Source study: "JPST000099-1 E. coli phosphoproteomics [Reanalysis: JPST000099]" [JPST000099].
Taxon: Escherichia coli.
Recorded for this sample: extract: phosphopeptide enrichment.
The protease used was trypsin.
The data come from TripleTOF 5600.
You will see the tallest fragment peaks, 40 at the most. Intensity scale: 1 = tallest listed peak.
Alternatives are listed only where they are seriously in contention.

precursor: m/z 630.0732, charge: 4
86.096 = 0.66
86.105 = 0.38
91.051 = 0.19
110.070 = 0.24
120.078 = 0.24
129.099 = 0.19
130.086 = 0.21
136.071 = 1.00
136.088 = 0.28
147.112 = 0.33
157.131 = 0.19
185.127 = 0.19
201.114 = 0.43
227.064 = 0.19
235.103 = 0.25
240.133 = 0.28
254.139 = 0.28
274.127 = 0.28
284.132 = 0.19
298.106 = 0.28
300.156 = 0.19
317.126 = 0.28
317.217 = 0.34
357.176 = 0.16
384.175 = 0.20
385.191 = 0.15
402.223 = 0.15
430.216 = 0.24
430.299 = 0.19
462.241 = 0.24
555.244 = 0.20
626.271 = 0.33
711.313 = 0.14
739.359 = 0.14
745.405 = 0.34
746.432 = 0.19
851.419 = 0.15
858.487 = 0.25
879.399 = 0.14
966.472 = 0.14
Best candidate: IC[Carbamidomethyl]GVC[Carbamidomethyl]TGVHALASVYAIEDAIGIK [90%]
Mods: carbamidomethylation on C2 and carbamidomethylation on C5
Monoisotopic mass: 2516.2767 Da
Source protein: Hydrogenase-1 large chain (hyaB, P0ACD8)
Organism: Escherichia coli
Measured neutral mass: 2516.264 Da
Order taken from the database: I1-A16, E18-A20, G22-I23
Labelled peaks: 86.096: L/I immonium, 317.217: y3, 745.405: y7, 147.112: y1, 317.126: internal C[Carbamidomethyl]GV, 858.487: y8, 110.070: H immonium, 130.086: y1-NH3, 430.299: y4, 300.156: internal DAI, 357.176: internal DAIG